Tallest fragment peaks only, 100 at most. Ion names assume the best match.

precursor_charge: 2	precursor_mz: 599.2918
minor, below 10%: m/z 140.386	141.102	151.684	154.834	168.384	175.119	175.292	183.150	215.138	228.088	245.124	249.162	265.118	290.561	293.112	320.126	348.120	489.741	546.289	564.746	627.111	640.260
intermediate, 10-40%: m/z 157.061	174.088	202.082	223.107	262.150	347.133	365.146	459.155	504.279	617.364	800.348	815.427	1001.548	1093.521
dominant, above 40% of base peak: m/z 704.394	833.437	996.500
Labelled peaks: {"833.44": "y7", "704.39": "y6", "996.50": "y8", "174.09": "a2", "617.36": "y5", "815.43": "y7-H2O", "504.28": "y4", "202.08": "b2", "365.15": "b3", "347.13": "b3-H2O", "262.15": "y2", "175.12": "y1", "293.11": "internal-YE", "265.12": "internal-YE-CO", "245.12": "y2-NH3", "348.12": "b3-NH3"}
Call: NSYESLELSR
Match probability: 99%
Modified residues: none
Formula: C50H80N14O20
Precursor error: +1.4 ppm
Intensity explained: 70%
Neutral mass: 1196.569 Da
Cleavage: one end was not made by the enzyme
Order taken from the database: N1-S2, E7-L8

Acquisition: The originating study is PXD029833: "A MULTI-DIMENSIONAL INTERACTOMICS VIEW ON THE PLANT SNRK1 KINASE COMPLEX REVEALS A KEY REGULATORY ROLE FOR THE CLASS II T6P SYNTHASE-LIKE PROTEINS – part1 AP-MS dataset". Material from Arabidopsis thaliana was analysed. Cleaved with trypsin.